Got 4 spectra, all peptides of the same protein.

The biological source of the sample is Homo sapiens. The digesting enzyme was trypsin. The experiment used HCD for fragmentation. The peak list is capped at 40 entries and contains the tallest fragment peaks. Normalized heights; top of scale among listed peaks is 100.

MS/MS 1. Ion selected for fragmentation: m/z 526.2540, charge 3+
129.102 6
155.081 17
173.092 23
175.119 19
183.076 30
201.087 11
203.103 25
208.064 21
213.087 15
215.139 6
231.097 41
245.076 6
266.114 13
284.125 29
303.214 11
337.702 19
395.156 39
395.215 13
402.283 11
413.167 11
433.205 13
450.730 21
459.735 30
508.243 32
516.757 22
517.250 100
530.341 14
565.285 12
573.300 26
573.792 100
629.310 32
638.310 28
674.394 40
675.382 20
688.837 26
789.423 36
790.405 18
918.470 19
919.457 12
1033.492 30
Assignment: EATELN[+0.9840]EDGSQVKR, probability 99%
Ion assignments: [(173.092, "a2"), (175.119, "y1"), (183.076, "b2-H2O"), (201.087, "b2"), (203.103, "int(TE-CO)"), (213.087, "int(TE-H2O)"), (231.097, "int(TE)"), (245.076, "int(N[+0.9840]E)"), (284.125, "b3-H2O"), (303.214, "y2"), (337.702, "y6++"), (395.215, "y7++"), (402.283, "y3"), (413.167, "b4-H2O"), (450.730, "y8-H2O++"), (459.735, "y8++"), (508.243, "y9-H2O++"), (517.250, "y9++"), (530.341, "y4"), (573.792, "y10++"), (629.310, "y11-H2O++"), (638.310, "y11++"), (674.394, "y6"), (688.837, "y12++"), (789.423, "y7"), (918.470, "y8"), (1033.492, "y9")]

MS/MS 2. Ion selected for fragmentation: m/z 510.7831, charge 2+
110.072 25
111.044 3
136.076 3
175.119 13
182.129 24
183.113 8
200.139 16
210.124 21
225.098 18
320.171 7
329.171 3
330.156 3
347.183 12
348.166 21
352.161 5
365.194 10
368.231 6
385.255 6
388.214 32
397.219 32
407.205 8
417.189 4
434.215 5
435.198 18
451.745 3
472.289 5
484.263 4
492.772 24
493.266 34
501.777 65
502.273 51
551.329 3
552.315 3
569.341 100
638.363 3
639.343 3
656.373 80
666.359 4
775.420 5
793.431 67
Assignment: QVHSPSPLR, probability 99%
Ion assignments: [(110.072, "H immonium"), (175.119, "y1"), (200.139, "a2"), (210.124, "b2-H2O"), (225.098, "int(HS)"), (347.183, "b3-H2O"), (348.166, "b3-NH3"), (365.194, "b3"), (368.231, "y3-NH3"), (385.255, "y3"), (388.214, "y7-H2O++"), (397.219, "y7++"), (434.215, "b4-H2O"), (435.198, "b4-NH3"), (472.289, "y4"), (501.777, "p-H2O++"), (502.273, "p-NH3++"), (551.329, "y5-H2O"), (552.315, "y5-NH3"), (569.341, "y5"), (638.363, "y6-H2O"), (639.343, "y6-NH3"), (656.373, "y6"), (775.420, "y7-H2O"), (793.431, "y7")]

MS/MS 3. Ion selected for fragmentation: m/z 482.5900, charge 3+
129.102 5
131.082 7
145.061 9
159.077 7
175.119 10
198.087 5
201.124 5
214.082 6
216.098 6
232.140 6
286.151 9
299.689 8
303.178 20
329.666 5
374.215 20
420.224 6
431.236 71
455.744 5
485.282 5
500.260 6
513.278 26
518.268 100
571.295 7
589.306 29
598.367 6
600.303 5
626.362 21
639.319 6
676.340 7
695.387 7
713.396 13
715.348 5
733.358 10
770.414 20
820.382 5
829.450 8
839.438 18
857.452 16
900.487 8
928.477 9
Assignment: GGRLELSGSASGAAGR, probability 90%
Ion assignments: [(131.082, "int(SA-CO)"), (145.061, "int(SG)"), (159.077, "int(SA)"), (175.119, "y1"), (198.087, "int(GSA-H2O)"), (201.124, "int(LS)"), (216.098, "int(GSA)"), (232.140, "y2"), (286.151, "y3-NH3"), (303.178, "y3"), (329.666, "y8-H2O++"), (374.215, "y4"), (420.224, "b9-H2O++"), (431.236, "y5"), (455.744, "b10-H2O++"), (485.282, "a5"), (500.260, "y6-H2O"), (513.278, "b5"), (518.268, "y6"), (571.295, "y7-H2O"), (589.306, "y7"), (598.367, "a6"), (626.362, "b6"), (676.340, "y8"), (695.387, "b7-H2O"), (713.396, "b7"), (715.348, "y9-H2O"), (733.358, "y9"), (770.414, "b8"), (820.382, "y10"), (829.450, "a9"), (839.438, "b9-H2O"), (857.452, "b9"), (900.487, "a10"), (928.477, "b10")]

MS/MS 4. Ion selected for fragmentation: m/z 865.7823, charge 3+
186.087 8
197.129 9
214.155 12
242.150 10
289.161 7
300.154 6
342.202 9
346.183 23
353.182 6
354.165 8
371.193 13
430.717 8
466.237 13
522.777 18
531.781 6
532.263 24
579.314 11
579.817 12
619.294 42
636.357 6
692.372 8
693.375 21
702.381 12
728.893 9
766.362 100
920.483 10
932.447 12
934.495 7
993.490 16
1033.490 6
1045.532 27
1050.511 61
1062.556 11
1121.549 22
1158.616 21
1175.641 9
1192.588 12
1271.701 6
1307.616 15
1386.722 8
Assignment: QLELGAEHALLLDAAGQVFSWGGGR, probability 99%
Ion assignments: [(186.087, "int(GQ)"), (214.155, "a2"), (242.150, "b2"), (289.161, "y3"), (300.154, "int(ELG)"), (342.202, "int(LLD)"), (346.183, "y4"), (353.182, "b3-H2O"), (354.165, "b3-NH3"), (371.193, "b3"), (430.717, "b8-H2O++"), (466.237, "b9-H2O++"), (522.777, "b10-H2O++"), (531.781, "b10++"), (532.263, "y5"), (579.314, "b11-H2O++"), (579.817, "b11-H2O++ iso1"), (619.294, "y6"), (636.357, "b12-NH3++"), (693.375, "b13-H2O++"), (702.381, "b13++"), (728.893, "b14-H2O++"), (766.362, "y7"), (932.447, "b9-NH3"), (993.490, "y9"), (1033.490, "y10-NH3"), (1045.532, "b10-NH3"), (1050.511, "y10"), (1062.556, "b10"), (1121.549, "y11"), (1158.616, "b11-NH3"), (1175.641, "b11"), (1192.588, "y12"), (1271.701, "b12-NH3"), (1307.616, "y13"), (1386.722, "b13-NH3")]

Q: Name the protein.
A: RCC1 domain-containing protein 1 (RCCD1, A6NED2).

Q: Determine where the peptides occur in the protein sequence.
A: QVHSPSPLR (28-36), GGRLELSGSASGAAGR (57-72), QLELGAEHALLLDAAGQVFSWGGGR (162-186), EATELNEDGSQVKR (259-272).

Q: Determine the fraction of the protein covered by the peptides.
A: They cover 64 of 376 residues (17%).